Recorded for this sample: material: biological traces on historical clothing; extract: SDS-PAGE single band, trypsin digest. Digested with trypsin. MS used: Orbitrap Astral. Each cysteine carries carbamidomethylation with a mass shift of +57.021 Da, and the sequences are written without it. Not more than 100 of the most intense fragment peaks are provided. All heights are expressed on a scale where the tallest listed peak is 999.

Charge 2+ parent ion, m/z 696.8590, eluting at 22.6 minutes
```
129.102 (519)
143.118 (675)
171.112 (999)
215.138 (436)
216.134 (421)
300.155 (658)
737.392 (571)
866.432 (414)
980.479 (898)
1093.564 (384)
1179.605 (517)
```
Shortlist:
1. AVEINESFQVTR: high
PTMs: none | Molecular formula: C60H97N17O21 | Bonds covered: 5 of 11 | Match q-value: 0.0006 | Neutral mass: 1391.703 Da
Fragment annotation: y6 at 737.392, y7 at 866.432, y8 at 980.479, y9 at 1093.564, b2 at 171.112, b3 at 300.155, a2 at 143.118